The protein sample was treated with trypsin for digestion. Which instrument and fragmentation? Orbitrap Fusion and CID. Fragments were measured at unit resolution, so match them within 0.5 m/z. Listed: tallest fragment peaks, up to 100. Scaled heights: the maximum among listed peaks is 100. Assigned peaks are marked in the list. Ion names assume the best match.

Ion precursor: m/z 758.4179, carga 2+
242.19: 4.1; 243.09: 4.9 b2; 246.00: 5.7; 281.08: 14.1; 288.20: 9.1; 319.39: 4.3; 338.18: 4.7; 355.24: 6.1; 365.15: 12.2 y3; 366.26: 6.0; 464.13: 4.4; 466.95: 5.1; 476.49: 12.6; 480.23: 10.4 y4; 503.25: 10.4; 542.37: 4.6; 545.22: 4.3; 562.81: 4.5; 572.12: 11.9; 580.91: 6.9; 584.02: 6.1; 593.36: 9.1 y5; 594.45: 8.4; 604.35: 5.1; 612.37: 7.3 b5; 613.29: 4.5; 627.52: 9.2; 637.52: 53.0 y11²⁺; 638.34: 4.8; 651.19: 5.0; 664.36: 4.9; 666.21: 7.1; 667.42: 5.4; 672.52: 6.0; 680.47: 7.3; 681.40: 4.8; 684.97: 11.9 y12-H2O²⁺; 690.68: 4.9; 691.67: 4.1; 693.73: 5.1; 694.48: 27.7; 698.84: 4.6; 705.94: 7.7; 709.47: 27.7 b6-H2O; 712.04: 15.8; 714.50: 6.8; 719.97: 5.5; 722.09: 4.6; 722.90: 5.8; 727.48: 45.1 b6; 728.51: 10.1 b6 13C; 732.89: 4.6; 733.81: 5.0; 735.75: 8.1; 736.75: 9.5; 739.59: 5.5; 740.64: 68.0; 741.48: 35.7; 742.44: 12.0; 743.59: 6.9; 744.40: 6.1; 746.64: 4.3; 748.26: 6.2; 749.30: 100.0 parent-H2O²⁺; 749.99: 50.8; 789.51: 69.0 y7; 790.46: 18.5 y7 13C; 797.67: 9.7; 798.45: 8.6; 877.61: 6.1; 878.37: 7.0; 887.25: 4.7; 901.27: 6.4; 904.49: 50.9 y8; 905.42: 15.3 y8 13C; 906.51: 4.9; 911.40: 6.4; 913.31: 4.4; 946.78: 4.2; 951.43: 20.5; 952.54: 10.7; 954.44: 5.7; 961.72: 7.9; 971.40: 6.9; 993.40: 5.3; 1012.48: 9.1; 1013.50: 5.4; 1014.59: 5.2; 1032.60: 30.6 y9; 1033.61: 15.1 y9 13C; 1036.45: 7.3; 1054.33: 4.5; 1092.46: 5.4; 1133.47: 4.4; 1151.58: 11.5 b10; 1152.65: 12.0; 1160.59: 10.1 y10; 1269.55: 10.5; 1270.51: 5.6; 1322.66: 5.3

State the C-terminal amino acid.
Lysine (K).

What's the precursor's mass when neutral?
It comes to 1514.821 Da, via (m/z − 1.00728) × 2.

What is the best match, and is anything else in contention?
EILQKDPVIDSMK, very strong, 99%